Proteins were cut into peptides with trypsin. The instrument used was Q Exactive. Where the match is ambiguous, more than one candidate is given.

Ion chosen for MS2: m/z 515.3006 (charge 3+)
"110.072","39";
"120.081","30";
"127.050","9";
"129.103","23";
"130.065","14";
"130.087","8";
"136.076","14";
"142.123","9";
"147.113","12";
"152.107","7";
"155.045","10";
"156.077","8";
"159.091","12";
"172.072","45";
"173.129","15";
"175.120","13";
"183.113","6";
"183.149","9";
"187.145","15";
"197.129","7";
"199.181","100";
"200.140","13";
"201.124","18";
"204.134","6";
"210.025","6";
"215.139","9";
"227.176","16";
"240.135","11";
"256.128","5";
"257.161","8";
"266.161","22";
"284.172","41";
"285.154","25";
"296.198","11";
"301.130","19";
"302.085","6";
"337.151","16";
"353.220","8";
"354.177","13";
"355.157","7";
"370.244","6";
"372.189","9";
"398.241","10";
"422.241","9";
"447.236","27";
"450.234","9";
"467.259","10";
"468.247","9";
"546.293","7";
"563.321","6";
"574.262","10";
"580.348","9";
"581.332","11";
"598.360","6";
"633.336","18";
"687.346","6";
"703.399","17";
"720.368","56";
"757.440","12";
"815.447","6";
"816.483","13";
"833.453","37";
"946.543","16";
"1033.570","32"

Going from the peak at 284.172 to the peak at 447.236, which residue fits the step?
The interval measures 163.064 and matches tyrosine (Y), residue mass 163.063.

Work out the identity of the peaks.
110.072	imm. H
129.103	y1-H2O
130.087	y1-NH3
136.076	imm. Y
147.113	y1
172.072	int GN
173.129	int IS-CO
183.113	int IS-H2O
199.181	a2
201.124	int IS
227.176	b2
266.161	y2-H2O
284.172	y2
301.130	int YH
370.244	a4
372.189	int GNIS
398.241	b4
447.236	y3
580.348	b6-H2O
581.332	b6-NH3
598.360	b6
633.336	y5
720.368	y6
815.447	y7-H2O
833.453	y7
946.543	y8
1033.570	y9

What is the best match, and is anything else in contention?
LIGNISLLSSVYHK - 99%